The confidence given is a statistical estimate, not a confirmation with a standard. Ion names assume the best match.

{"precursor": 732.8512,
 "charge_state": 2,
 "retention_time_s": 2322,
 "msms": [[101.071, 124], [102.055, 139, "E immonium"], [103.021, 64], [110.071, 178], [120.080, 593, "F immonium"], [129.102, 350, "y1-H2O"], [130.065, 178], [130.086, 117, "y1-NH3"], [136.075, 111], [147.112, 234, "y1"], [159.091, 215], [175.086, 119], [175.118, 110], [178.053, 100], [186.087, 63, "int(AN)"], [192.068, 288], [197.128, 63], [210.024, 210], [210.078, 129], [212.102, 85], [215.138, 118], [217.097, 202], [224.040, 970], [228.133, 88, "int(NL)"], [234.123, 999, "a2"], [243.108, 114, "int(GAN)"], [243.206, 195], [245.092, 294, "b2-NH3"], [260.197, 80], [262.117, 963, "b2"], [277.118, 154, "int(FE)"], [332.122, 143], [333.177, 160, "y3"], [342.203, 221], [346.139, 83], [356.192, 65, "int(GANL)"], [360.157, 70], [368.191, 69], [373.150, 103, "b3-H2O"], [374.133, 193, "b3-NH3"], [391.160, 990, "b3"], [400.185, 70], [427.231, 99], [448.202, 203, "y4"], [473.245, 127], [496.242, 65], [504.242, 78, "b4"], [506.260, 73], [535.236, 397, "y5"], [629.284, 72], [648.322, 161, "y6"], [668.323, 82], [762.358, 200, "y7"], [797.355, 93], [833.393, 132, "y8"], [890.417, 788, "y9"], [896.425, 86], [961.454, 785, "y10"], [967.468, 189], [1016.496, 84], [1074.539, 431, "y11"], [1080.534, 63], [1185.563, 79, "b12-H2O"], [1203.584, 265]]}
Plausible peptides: {"NFELAGANLSDADK": 0.99}
Modifications: none; Elemental formula: C62H97N17O24; Monoisotopic mass: 1463.6892 Da; Error: -0.9 ppm; Matched intensity: 62%; Bonds covered: 11 of 13; Neutral mass: 1463.688 Da

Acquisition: Cleavage enzyme: trypsin. What were the spectra measured on? Q Exactive HF.